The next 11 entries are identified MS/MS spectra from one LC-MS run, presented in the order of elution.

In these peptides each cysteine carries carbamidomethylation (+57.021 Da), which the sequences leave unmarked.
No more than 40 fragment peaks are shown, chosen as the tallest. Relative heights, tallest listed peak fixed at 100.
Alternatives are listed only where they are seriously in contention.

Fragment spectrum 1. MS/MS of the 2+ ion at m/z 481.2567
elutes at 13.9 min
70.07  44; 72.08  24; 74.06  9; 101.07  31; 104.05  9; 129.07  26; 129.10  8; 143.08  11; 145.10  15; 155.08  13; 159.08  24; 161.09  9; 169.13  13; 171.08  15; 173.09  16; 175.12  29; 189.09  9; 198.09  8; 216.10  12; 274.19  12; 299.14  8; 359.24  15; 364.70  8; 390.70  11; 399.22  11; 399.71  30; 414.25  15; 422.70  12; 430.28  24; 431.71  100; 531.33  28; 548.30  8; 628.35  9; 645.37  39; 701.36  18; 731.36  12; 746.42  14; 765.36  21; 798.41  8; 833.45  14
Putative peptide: GASTNTAALR
ID confidence: 99%
Modifications: none
Elemental formula: C38H68N14O15
Share of listed intensity explained: 37%
Bonds covered: 7 of 9
Protein: NADPH-dependent FMN reductase (FRAAL5564, Q0REB3)
Stretches of unproven order: G1-A2, A8-L9
What each peak is:
70.07  44 (unassigned); 72.08  24 (unassigned); 74.06  9 (imm T); 101.07  31 (a2+); 104.05  9 (unassigned); 129.07  26 (b2+); 129.10  8 (unassigned); 143.08  11 (unassigned); 145.10  15 (unassigned); 155.08  13 (unassigned); 159.08  24 (unassigned); 161.09  9 (unassigned); 169.13  13 (unassigned); 171.08  15 (unassigned); 173.09  16 (unassigned); 175.12  29 (y1+); 189.09  9 (unassigned); 198.09  8 (b3-H2O+); 216.10  12 (b3+); 274.19  12 (unassigned); 299.14  8 (b4-H2O+); 359.24  15 (y3+); 364.70  8 (y7-H2O++); 390.70  11 (unassigned); 399.22  11 (unassigned); 399.71  30 (unassigned); 414.25  15 (unassigned); 422.70  12 (unassigned); 430.28  24 (y4+); 431.71  100 (unassigned); 531.33  28 (y5+); 548.30  8 (unassigned); 628.35  9 (y6-NH3+); 645.37  39 (y6+); 701.36  18 (unassigned); 731.36  12 (unassigned); 746.42  14 (y7+); 765.36  21 (unassigned); 798.41  8 (unassigned); 833.45  14 (y8+)

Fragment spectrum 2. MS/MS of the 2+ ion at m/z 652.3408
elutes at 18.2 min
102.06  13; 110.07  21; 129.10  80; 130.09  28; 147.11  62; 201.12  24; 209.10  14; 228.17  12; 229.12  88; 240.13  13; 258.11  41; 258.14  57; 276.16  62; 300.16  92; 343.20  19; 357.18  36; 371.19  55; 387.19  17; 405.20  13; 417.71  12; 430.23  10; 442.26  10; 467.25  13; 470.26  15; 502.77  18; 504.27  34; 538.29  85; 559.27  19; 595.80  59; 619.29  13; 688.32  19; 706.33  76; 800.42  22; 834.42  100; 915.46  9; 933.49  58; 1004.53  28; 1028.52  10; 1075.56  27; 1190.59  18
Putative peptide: IDAAVKSDVEEK
ID confidence: 99%
Modifications: none
Elemental formula: C55H94N14O22
Share of listed intensity explained: 95%
Bonds covered: 11 of 11
Protein: Chaperone protein DnaK (dnaK, Q0RBC4)
Stretches of unproven order: none
What each peak is:
102.06  13 (imm E); 110.07  21 (unassigned); 129.10  80 (y1-H2O+); 130.09  28 (y1-NH3+); 147.11  62 (y1+); 201.12  24 (a2+); 209.10  14 (unassigned); 228.17  12 (internal VK); 229.12  88 (b2+); 240.13  13 (unassigned); 258.11  41 (internal DAA); 258.14  57 (y2-H2O+); 276.16  62 (y2+); 300.16  92 (b3+); 343.20  19 (b7++); 357.18  36 (internal DAAV); 371.19  55 (b4+); 387.19  17 (y3-H2O+); 405.20  13 (y3+); 417.71  12 (y7++); 430.23  10 (internal VKSD); 442.26  10 (a5+); 467.25  13 (y8++); 470.26  15 (b5+); 502.77  18 (y9++); 504.27  34 (y4+); 538.29  85 (y10++); 559.27  19 (unassigned); 595.80  59 (y11++); 619.29  13 (y5+); 688.32  19 (y6-H2O+); 706.33  76 (y6+); 800.42  22 (b8+); 834.42  100 (y7+); 915.46  9 (unassigned); 933.49  58 (y8+); 1004.53  28 (y9+); 1028.52  10 (b10+); 1075.56  27 (y10+); 1190.59  18 (y11+)

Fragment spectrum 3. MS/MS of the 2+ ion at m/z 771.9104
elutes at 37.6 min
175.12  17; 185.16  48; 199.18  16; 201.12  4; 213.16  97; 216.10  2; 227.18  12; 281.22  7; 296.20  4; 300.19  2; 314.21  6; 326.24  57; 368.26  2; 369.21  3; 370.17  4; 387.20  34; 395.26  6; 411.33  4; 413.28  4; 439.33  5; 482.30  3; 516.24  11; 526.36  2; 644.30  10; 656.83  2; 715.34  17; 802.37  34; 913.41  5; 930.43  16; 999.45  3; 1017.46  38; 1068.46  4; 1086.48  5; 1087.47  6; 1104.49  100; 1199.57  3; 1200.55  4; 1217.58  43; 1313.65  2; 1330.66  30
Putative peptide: IVLLSSQSAQEPDR
ID confidence: 99%
Modifications: none
Elemental formula: C65H111N19O24
Share of listed intensity explained: 96%
Bonds covered: 11 of 13
Protein: Hydroxylase (FRAAL4824, Q0RGC3)
Stretches of unproven order: I1-V2, P12-D13
What each peak is:
175.12  17 (y1+); 185.16  48 (a2+); 199.18  16 (internal LL-CO); 201.12  4 (internal LS); 213.16  97 (b2+); 216.10  2 (internal SQ); 227.18  12 (internal LL); 281.22  7 (unassigned); 296.20  4 (internal LLS-H2O); 300.19  2 (unassigned); 314.21  6 (internal LLS); 326.24  57 (b3+); 368.26  2 (unassigned); 369.21  3 (unassigned); 370.17  4 (y3-NH3+); 387.20  34 (y3+); 395.26  6 (unassigned); 411.33  4 (a4+); 413.28  4 (internal VLLS); 439.33  5 (b4+); 482.30  3 (unassigned); 516.24  11 (y4+); 526.36  2 (b5+); 644.30  10 (y5+); 656.83  2 (y12-H2O++); 715.34  17 (y6+); 802.37  34 (y7+); 913.41  5 (y8-NH3+); 930.43  16 (y8+); 999.45  3 (y9-H2O+); 1017.46  38 (y9+); 1068.46  4 (unassigned); 1086.48  5 (y10-H2O+); 1087.47  6 (y10-NH3+); 1104.49  100 (y10+); 1199.57  3 (y11-H2O+); 1200.55  4 (y11-NH3+); 1217.58  43 (y11+); 1313.65  2 (unassigned); 1330.66  30 (y12+)

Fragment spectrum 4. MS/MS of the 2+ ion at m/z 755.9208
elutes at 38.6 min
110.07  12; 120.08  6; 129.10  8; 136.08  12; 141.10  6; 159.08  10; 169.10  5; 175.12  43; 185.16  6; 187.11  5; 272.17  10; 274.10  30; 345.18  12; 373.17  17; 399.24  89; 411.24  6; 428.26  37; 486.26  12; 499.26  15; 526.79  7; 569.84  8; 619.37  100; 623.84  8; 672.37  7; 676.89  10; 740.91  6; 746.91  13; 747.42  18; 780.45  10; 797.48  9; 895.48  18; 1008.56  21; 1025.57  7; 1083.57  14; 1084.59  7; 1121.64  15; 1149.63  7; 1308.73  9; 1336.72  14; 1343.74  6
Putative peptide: SADVLLDNVRPGVR
ID confidence: 99%
Modifications: none
Elemental formula: C64H111N21O21
Share of listed intensity explained: 80%
Bonds covered: 7 of 13
Protein: Formyl-CoA transferase (FRAAL3522, Q0RJZ5)
Stretches of unproven order: S1-A2, L6-D7, N8-R10, P11-V13
What each peak is:
110.07  12 (unassigned); 120.08  6 (unassigned); 129.10  8 (unassigned); 136.08  12 (unassigned); 141.10  6 (unassigned); 159.08  10 (b2+); 169.10  5 (unassigned); 175.12  43 (y1+); 185.16  6 (unassigned); 187.11  5 (unassigned); 272.17  10 (unassigned); 274.10  30 (b3+); 345.18  12 (a4+); 373.17  17 (b4+); 399.24  89 (y7++); 411.24  6 (y4-NH3+); 428.26  37 (y4+); 486.26  12 (b5+); 499.26  15 (unassigned); 526.79  7 (unassigned); 569.84  8 (y10++); 619.37  100 (y11++); 623.84  8 (unassigned); 672.37  7 (unassigned); 676.89  10 (y12++); 740.91  6 (unassigned); 746.91  13 (precursor-H2O++); 747.42  18 (precursor-NH3++); 780.45  10 (y7-NH3+); 797.48  9 (y7+); 895.48  18 (y8-NH3+); 1008.56  21 (y9-NH3+); 1025.57  7 (y9+); 1083.57  14 (b10+); 1084.59  7 (unassigned); 1121.64  15 (y10-NH3+); 1149.63  7 (unassigned); 1308.73  9 (a13+); 1336.72  14 (b13+); 1343.74  6 (unassigned)

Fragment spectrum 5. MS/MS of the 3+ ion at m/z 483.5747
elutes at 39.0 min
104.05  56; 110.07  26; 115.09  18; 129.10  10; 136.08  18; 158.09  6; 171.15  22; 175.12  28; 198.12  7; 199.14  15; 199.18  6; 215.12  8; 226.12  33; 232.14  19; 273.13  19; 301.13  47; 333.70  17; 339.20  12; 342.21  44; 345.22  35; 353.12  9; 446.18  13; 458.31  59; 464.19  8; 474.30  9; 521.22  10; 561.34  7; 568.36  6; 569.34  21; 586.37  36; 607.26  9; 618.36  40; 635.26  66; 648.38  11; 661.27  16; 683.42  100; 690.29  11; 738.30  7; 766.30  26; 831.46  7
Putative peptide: HYYGNMPQLLGR
ID confidence: 99%
Modifications: none
Elemental formula: C65H97N19O17S
Share of listed intensity explained: 79%
Bonds covered: 10 of 11
Protein: L-alanine:N-amidino-3-keto-scyllo-inosamine aminotransferase (FRAAL4640, Q0RGV4)
Stretches of unproven order: H1-Y2
What each peak is:
104.05  56 (imm M); 110.07  26 (imm H); 115.09  18 (unassigned); 129.10  10 (unassigned); 136.08  18 (imm Y); 158.09  6 (y1-NH3+); 171.15  22 (unassigned); 175.12  28 (y1+); 198.12  7 (internal PQ-CO); 199.14  15 (unassigned); 199.18  6 (unassigned); 215.12  8 (y2-NH3+); 226.12  33 (internal PQ); 232.14  19 (y2+); 273.13  19 (a2+); 301.13  47 (b2+); 333.70  17 (y6-NH3++); 339.20  12 (internal PQL); 342.21  44 (y6++); 345.22  35 (y3+); 353.12  9 (unassigned); 446.18  13 (b3-H2O+); 458.31  59 (y4+); 464.19  8 (b3+); 474.30  9 (unassigned); 521.22  10 (b4+); 561.34  7 (unassigned); 568.36  6 (unassigned); 569.34  21 (y5-NH3+); 586.37  36 (y5+); 607.26  9 (a5+); 618.36  40 (unassigned); 635.26  66 (b5+); 648.38  11 (unassigned); 661.27  16 (unassigned); 683.42  100 (y6+); 690.29  11 (unassigned); 738.30  7 (a6+); 766.30  26 (b6+); 831.46  7 (unassigned)
Likely co-fragmented peptide: VVVGYTGGVGSTVVR, charge 3, m/z 483.94; its peaks: b2+ 199.14, y4+ 474.30, y5+ 561.34, y6+ 618.36, y9+ 831.46

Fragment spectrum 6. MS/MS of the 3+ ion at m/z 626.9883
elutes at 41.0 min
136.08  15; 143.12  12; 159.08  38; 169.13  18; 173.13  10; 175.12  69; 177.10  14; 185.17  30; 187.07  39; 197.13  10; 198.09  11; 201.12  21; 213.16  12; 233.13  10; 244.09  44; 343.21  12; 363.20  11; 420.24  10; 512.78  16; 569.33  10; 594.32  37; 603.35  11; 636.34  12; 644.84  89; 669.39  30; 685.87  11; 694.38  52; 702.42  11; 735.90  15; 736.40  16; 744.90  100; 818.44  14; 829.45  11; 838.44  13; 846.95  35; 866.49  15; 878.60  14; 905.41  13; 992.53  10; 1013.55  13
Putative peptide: DAGFTVTGFHSTVRIDR
ID confidence: 90%
Modifications: none
Elemental formula: C82H127N25O26
Share of listed intensity explained: 64%
Bonds covered: 7 of 16
Protein: S-adenosylmethionine transferase (FRAAL0300, Q0RTX0)
Stretches of unproven order: D1-A2, G8-D16
What each peak is:
136.08  15 (unassigned); 143.12  12 (unassigned); 159.08  38 (a2+); 169.13  18 (unassigned); 173.13  10 (internal TV-CO); 175.12  69 (y1+); 177.10  14 (unassigned); 185.17  30 (unassigned); 187.07  39 (b2+); 197.13  10 (unassigned); 198.09  11 (unassigned); 201.12  21 (internal TV); 213.16  12 (unassigned); 233.13  10 (unassigned); 244.09  44 (b3+); 343.21  12 (unassigned); 363.20  11 (unassigned); 420.24  10 (unassigned); 512.78  16 (unassigned); 569.33  10 (unassigned); 594.32  37 (y10++); 603.35  11 (unassigned); 636.34  12 (unassigned); 644.84  89 (y11++); 669.39  30 (unassigned); 685.87  11 (y12-NH3++); 694.38  52 (y12++); 702.42  11 (unassigned); 735.90  15 (y13-H2O++); 736.40  16 (y13-H2O++ isotope); 744.90  100 (y13++); 818.44  14 (y14++); 829.45  11 (y7-NH3+); 838.44  13 (unassigned); 846.95  35 (y15++); 866.49  15 (unassigned); 878.60  14 (unassigned); 905.41  13 (unassigned); 992.53  10 (unassigned); 1013.55  13 (unassigned)

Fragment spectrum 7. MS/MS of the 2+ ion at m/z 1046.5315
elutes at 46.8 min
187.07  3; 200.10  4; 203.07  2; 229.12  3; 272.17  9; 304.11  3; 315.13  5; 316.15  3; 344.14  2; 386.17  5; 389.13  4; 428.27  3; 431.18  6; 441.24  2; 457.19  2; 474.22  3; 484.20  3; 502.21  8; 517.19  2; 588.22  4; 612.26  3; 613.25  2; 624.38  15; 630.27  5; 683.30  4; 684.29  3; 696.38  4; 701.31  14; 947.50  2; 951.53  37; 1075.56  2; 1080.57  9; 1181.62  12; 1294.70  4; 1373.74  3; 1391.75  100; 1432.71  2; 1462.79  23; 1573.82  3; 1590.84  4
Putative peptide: SDIDAQAPLTEPTEPVGVPR
ID confidence: 99%
Modifications: none
Elemental formula: C90H146N24O33
Share of listed intensity explained: 94%
Bonds covered: 13 of 19
Protein: Uncharacterized protein (FRAAL2469, Q0RMX8)
Stretches of unproven order: S1-D2, P12-E14, P15-V16, G17-V18, P19-R20
What each peak is:
187.07  3 (internal DA); 200.10  4 (internal AQ); 203.07  2 (b2+); 229.12  3 (internal DI); 272.17  9 (y2+); 304.11  3 (unassigned); 315.13  5 (internal DAQ); 316.15  3 (b3+); 344.14  2 (internal DID); 386.17  5 (internal DAQA); 389.13  4 (unassigned); 428.27  3 (y4+); 431.18  6 (b4+); 441.24  2 (internal PLTE); 457.19  2 (internal EPTE); 474.22  3 (a5+); 484.20  3 (b5-H2O+); 502.21  8 (b5+); 517.19  2 (unassigned); 588.22  4 (unassigned); 612.26  3 (b6-H2O+); 613.25  2 (b6-NH3+); 624.38  15 (y6+); 630.27  5 (b6+); 683.30  4 (b7-H2O+); 684.29  3 (b7-NH3+); 696.38  4 (y13++); 701.31  14 (b7+); 947.50  2 (unassigned); 951.53  37 (y9+); 1075.56  2 (unassigned); 1080.57  9 (y10+); 1181.62  12 (y11+); 1294.70  4 (y12+); 1373.74  3 (y13-H2O+); 1391.75  100 (y13+); 1432.71  2 (unassigned); 1462.79  23 (y14+); 1573.82  3 (y15-NH3+); 1590.84  4 (y15+)

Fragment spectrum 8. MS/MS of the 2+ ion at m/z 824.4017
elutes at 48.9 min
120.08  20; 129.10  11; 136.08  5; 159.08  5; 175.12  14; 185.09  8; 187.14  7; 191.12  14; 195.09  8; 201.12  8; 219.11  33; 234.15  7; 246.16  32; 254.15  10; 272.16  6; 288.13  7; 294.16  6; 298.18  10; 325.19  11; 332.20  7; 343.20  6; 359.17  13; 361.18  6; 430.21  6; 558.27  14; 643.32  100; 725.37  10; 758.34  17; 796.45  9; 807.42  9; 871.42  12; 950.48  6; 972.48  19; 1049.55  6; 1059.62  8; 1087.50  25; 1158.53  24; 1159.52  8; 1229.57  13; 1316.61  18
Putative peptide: FALSAADTLDPNADAR
ID confidence: 99%
Modifications: none
Elemental formula: C70H110N20O26
Share of listed intensity explained: 70%
Bonds covered: 12 of 15
Protein: Lipoprotein (FRAAL6195, Q0RCK6)
Stretches of unproven order: F1-A2, P11-A13
What each peak is:
120.08  20 (imm F); 129.10  11 (unassigned); 136.08  5 (unassigned); 159.08  5 (internal SA); 175.12  14 (y1+); 185.09  8 (unassigned); 187.14  7 (unassigned); 191.12  14 (a2+); 195.09  8 (unassigned); 201.12  8 (internal LS); 219.11  33 (b2+); 234.15  7 (unassigned); 246.16  32 (y2+); 254.15  10 (internal ALS-H2O); 272.16  6 (internal ALS); 288.13  7 (unassigned); 294.16  6 (unassigned); 298.18  10 (unassigned); 325.19  11 (unassigned); 332.20  7 (b3+); 343.20  6 (internal ALSA); 359.17  13 (unassigned); 361.18  6 (y3+); 430.21  6 (unassigned); 558.27  14 (unassigned); 643.32  100 (y6+); 725.37  10 (unassigned); 758.34  17 (y7+); 796.45  9 (unassigned); 807.42  9 (unassigned); 871.42  12 (y8+); 950.48  6 (unassigned); 972.48  19 (y9+); 1049.55  6 (unassigned); 1059.62  8 (unassigned); 1087.50  25 (y10+); 1158.53  24 (y11+); 1159.52  8 (unassigned); 1229.57  13 (y12+); 1316.61  18 (y13+)

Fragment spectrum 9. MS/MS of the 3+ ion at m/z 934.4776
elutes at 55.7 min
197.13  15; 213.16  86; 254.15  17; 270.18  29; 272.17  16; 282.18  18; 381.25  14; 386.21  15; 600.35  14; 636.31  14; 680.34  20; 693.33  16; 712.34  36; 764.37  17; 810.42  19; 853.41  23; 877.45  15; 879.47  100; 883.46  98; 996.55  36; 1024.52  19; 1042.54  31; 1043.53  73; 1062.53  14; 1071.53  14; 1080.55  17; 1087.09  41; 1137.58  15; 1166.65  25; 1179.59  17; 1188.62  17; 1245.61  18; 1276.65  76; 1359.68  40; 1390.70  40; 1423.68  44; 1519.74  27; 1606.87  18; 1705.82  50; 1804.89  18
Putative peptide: LVVDTTSPALVWENPHYPAYYLPR
ID confidence: 99%
Modifications: none
Elemental formula: C133H193N31O36
Share of listed intensity explained: 50%
Bonds covered: 13 of 23
Protein: DUF427 domain-containing protein (FRAAL4754, Q0RGJ2)
Stretches of unproven order: L1-V2, D4-T5, T6-S7, P8-L10, P18-L22, P23-R24
What each peak is:
197.13  15 (unassigned); 213.16  86 (b2+); 254.15  17 (unassigned); 270.18  29 (unassigned); 272.17  16 (y2+); 282.18  18 (internal PAL); 381.25  14 (internal PALV); 386.21  15 (unassigned); 600.35  14 (unassigned); 636.31  14 (unassigned); 680.34  20 (unassigned); 693.33  16 (unassigned); 712.34  36 (unassigned); 764.37  17 (unassigned); 810.42  19 (unassigned); 853.41  23 (y13++); 877.45  15 (unassigned); 879.47  100 (y7+); 883.46  98 (unassigned); 996.55  36 (unassigned); 1024.52  19 (unassigned); 1042.54  31 (y8+); 1043.53  73 (y17++); 1062.53  14 (unassigned); 1071.53  14 (unassigned); 1080.55  17 (unassigned); 1087.09  41 (unassigned); 1137.58  15 (y19++); 1166.65  25 (unassigned); 1179.59  17 (y9+); 1188.62  17 (unassigned); 1245.61  18 (y21++); 1276.65  76 (y10+); 1359.68  40 (unassigned); 1390.70  40 (y11+); 1423.68  44 (unassigned); 1519.74  27 (y12+); 1606.87  18 (unassigned); 1705.82  50 (y13+); 1804.89  18 (y14+)

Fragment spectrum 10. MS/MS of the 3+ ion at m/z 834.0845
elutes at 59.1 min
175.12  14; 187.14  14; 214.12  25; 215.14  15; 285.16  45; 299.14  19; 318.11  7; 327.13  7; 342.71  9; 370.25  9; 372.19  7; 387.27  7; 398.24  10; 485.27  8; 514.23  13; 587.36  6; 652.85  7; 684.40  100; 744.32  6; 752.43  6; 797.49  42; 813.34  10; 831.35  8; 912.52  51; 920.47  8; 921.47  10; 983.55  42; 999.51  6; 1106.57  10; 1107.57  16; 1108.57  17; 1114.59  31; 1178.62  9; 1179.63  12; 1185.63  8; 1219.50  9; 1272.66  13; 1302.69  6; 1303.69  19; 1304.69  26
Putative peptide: VNAISPGLMDTESAMADLPAELVR
ID confidence: 99%
Modifications: none
Elemental formula: C106H178N28O37S2
Share of listed intensity explained: 65%
Bonds covered: 15 of 23
Protein: Short chain dehydrogenase/reductase (FRAAL4034, Q0RIJ2)
Stretches of unproven order: V1-N2, P6-L8, M9-E12, A20-E21, L22-V23
What each peak is:
175.12  14 (y1+); 187.14  14 (unassigned); 214.12  25 (b2+); 215.14  15 (unassigned); 285.16  45 (b3+); 299.14  19 (unassigned); 318.11  7 (internal MAD); 327.13  7 (unassigned); 342.71  9 (y6++); 370.25  9 (y3-NH3+); 372.19  7 (unassigned); 387.27  7 (y3+); 398.24  10 (b4+); 485.27  8 (b5+); 514.23  13 (internal PGLMD); 587.36  6 (y5+); 652.85  7 (unassigned); 684.40  100 (y6+); 744.32  6 (unassigned); 752.43  6 (b8+); 797.49  42 (y7+); 813.34  10 (unassigned); 831.35  8 (unassigned); 912.52  51 (y8+); 920.47  8 (unassigned); 921.47  10 (unassigned); 983.55  42 (y9+); 999.51  6 (unassigned); 1106.57  10 (unassigned); 1107.57  16 (unassigned); 1108.57  17 (unassigned); 1114.59  31 (y10+); 1178.62  9 (unassigned); 1179.63  12 (unassigned); 1185.63  8 (y11+); 1219.50  9 (unassigned); 1272.66  13 (y12+); 1302.69  6 (unassigned); 1303.69  19 (unassigned); 1304.69  26 (unassigned)

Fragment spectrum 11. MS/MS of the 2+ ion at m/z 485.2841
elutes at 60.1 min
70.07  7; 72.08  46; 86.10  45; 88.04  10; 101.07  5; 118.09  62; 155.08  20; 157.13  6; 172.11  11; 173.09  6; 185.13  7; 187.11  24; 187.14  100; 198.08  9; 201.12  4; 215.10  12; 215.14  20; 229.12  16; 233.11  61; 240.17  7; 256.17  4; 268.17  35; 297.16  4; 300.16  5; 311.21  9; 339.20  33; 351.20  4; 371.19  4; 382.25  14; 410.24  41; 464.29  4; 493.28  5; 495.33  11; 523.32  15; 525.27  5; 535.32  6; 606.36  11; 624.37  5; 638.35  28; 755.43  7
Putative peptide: TLPGLAALDV
ID confidence: 90%
Modifications: none
Elemental formula: C44H76N10O14
Share of listed intensity explained: 81%
Bonds covered: 4 of 9
Protein: Phosphoglycerate kinase (pgk, Q0RH06)
Stretches of unproven order: T1-L2, P3-A7
What each peak is:
70.07  7 (imm P); 72.08  46 (imm V); 86.10  45 (imm L/I); 88.04  10 (imm D); 101.07  5 (unassigned); 118.09  62 (y1+); 155.08  20 (internal PG); 157.13  6 (internal LA-CO); 172.11  11 (unassigned); 173.09  6 (unassigned); 185.13  7 (internal LA); 187.11  24 (unassigned); 187.14  100 (a2+); 198.08  9 (unassigned); 201.12  4 (internal LD-CO); 215.10  12 (y2-H2O+); 215.14  20 (b2+); 229.12  16 (internal LD); 233.11  61 (y2+); 240.17  7 (unassigned); 256.17  4 (internal LAA); 268.17  35 (internal LPG); 297.16  4 (unassigned); 300.16  5 (internal ALD); 311.21  9 (unassigned); 339.20  33 (internal PGLA); 351.20  4 (b4-H2O+); 371.19  4 (internal AALD); 382.25  14 (unassigned); 410.24  41 (internal PGLAA); 464.29  4 (b5-H2O+); 493.28  5 (unassigned); 495.33  11 (unassigned); 523.32  15 (internal PGLAAL); 525.27  5 (unassigned); 535.32  6 (b6-H2O+); 606.36  11 (b7-H2O+); 624.37  5 (b7+); 638.35  28 (unassigned); 755.43  7 (y8+)

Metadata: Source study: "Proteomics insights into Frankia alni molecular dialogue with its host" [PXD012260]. Organism of origin: Frankia alni ACN14a. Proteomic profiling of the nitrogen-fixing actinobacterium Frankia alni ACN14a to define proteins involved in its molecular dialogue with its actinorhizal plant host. Proteins briefly run into SDS-PAGE, excised as a single band, trypsin-digested; peptides analysed by nanoLC-MS/MS on a Q Exactive HF. Sample details: strain: ACN14a. Digestion was done with trypsin.